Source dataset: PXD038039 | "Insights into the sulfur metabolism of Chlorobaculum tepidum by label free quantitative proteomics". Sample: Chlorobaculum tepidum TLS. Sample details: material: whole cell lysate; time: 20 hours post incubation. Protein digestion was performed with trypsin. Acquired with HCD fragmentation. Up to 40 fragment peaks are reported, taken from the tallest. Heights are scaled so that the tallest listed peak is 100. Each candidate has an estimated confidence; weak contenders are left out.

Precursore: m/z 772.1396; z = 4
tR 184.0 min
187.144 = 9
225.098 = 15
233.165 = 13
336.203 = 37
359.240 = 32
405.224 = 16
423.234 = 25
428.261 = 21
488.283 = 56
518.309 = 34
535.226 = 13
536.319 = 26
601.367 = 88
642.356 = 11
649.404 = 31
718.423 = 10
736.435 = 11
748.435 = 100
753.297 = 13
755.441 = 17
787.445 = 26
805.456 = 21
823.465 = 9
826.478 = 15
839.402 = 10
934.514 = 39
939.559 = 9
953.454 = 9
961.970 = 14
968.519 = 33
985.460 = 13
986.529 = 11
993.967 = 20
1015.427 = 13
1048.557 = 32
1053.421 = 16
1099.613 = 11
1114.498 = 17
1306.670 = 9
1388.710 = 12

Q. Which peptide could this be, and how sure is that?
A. VVHSIISSYLPNGHEM[Oxidation]AWNWFIEALR (very strong, 99%)

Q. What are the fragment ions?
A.
359.240 y3
488.283 y4
601.367 y5
748.435 y6
934.514 y7
1048.557 y8
993.967 y16²⁺
336.203 b3
423.234 b4
536.319 b5
649.404 b6
736.435 b7
823.465 b8
986.529 b9
1099.613 b10
1388.710 y11-CH4SO
961.970 y16-CH4SO²⁺
985.460 y16-NH3²⁺
405.224 b4-H2O
518.309 b5-H2O
718.423 b7-H2O
805.456 b8-H2O
968.519 b9-H2O
225.098 int. HS
535.226 int. PNGHE
Probable co-eluting peptide: HTPMQDTFGVIM[Oxidation]LALVDGVPR (3+), giving y4 428.261, y6 642.356, y7 755.441, y8 826.478, y9 939.559, b9 1015.427, b10 1114.498